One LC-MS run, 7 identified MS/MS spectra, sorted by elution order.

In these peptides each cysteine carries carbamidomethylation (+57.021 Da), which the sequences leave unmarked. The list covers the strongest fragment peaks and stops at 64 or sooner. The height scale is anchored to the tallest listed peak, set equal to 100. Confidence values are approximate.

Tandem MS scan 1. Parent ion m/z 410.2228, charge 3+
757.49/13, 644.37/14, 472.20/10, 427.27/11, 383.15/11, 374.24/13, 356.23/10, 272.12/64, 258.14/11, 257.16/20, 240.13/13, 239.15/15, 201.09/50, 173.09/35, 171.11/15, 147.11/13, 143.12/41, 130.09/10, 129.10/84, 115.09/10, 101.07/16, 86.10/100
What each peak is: 374.24 y4; 644.37 y7 +AAQ; 201.09 b2 +AE; 272.12 b3 +A; 472.20 b5 +EA; 383.15 b4-H2O; 173.09 a2; 257.16 internal QK; 427.27 internal AQKV; 86.10 immonium L/I; 101.07 immonium Q
Top hit: AEAEAIAAQKVGA
P(correct): 0.90

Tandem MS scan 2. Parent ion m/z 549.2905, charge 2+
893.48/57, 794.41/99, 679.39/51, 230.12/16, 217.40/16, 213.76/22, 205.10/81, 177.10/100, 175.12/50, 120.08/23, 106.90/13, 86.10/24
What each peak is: 175.12 y1 +R; 679.39 y6; 794.41 y7 +D; 893.48 y8 +V; 205.10 b2 +GF; 177.10 a2; 120.08 immonium F
Top hit: GFVDSAFAKR
P(correct): 0.90

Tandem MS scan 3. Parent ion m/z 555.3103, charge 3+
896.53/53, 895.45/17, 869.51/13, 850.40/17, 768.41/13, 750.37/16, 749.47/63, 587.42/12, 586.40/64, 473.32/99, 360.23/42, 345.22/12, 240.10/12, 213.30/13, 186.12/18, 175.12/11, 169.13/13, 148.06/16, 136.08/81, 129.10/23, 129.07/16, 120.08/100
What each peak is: 360.23 y3 +GRK; 473.32 y4 +I; 586.40 y5 +L; 749.47 y6 +Y; 896.53 y7 +F; 129.10 y1-H2O; 240.10 b2-H2O; 750.37 b7-H2O; 186.12 internal GK; 120.08 immonium F; 136.08 immonium Y
Top hit: EQGKEPVFYLIGRK
P(correct): 0.90

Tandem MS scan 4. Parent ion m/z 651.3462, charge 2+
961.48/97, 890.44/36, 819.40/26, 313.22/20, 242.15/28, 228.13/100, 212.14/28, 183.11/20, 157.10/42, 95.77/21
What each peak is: 819.40 y7; 890.44 y8 +A; 961.48 y9 +A; 157.10 b2 +VG; 228.13 b3 +A; 242.15 internal GAL
Top hit: VGALAAEAWNTAK
P(correct): 0.90

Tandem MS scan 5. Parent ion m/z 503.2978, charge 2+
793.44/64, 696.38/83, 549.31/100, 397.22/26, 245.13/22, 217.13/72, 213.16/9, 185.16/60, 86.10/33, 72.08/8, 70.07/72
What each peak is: 549.31 y5; 696.38 y6 +F; 793.44 y7 +P; 397.22 y7^2+; 213.16 b2 +LV; 185.16 a2; 217.13 internal PF-CO; 245.13 internal PF; 70.07 immonium P; 72.08 immonium V; 86.10 immonium L/I
Top hit: LVPFGAFVR
P(correct): 0.90

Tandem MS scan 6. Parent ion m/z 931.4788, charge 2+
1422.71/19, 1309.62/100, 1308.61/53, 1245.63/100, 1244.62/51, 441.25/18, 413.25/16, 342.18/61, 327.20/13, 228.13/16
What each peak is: 1308.61 y12; 228.13 b2 +VQ; 342.18 b3 +N; 441.25 b4 +V; 1244.62 y12-CH4SO; 413.25 a4; 327.20 internal NVL
Top hit: VQNVLPSM[Oxidation]EAAFVDIGR
P(correct): 0.90

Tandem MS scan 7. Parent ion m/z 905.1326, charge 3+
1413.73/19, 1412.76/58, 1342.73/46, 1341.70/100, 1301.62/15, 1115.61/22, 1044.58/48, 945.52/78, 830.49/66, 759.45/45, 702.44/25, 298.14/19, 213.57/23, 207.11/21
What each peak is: 702.44 y6; 759.45 y7 +G; 830.49 y8 +A; 945.52 y9 +D; 1044.58 y10 +V; 1115.61 y11 +A; 1341.70 y13 +PE; 1412.76 y14 +A; 1301.62 b13; 207.11 a2; 298.14 internal APE
Top hit: FSGGTTGLCIGHIAPEAVDAGPIAFVR
P(correct): 0.90

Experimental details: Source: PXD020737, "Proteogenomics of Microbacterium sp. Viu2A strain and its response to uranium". organism=Microbacterium sp. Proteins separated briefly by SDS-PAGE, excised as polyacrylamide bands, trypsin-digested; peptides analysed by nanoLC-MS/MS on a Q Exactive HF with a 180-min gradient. The sample: strain: Viu2A. Proteolytic enzyme: trypsin. Instrument used: Q Exactive HF.